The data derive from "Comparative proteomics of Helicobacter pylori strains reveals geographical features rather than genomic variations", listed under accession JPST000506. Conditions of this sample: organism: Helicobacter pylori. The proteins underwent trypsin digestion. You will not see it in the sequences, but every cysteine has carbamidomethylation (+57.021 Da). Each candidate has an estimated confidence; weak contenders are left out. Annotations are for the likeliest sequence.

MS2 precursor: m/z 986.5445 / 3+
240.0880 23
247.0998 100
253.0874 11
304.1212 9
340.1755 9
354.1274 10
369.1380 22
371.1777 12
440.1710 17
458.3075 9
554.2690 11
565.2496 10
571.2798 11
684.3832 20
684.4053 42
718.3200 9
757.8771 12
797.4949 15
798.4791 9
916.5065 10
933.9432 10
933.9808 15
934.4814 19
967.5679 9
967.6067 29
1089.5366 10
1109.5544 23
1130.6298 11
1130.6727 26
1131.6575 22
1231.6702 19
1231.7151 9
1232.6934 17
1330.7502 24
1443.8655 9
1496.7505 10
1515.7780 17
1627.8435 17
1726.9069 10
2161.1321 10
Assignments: 684.4053 is y6+; 967.6067 is y9+; 1130.6727 is y10+; 1330.7502 is y12+; 369.1380 is b3-H2O+; 934.4814 is b8+; 1627.8435 is b14+; 440.1710 is b4-H2O+; 797.4949 is y7+; 757.8771 is b13++; 571.2798 is b5+; 2161.1321 is b19+; 916.5065 is b8-H2O+; 1496.7505 is b13-H2O+; 1726.9069 is b15+; 458.3075 is y4+; 1231.7151 is y11+; 1443.8655 is y13+
Candidate peptides:
1. EQEAILHLVQTHDLVTYGLIPELIGR (confidence 0.90)
Modified residues: none | Formula: C134H217N35O40 | Theoretical neutral mass: 2956.6022 Da | Bond coverage: 10 of 25 | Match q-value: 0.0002 | Protein match: ATP-dependent Clp protease ATP-binding subunit ClpX (clpX, O25926) | Neutral mass: 2956.612 Da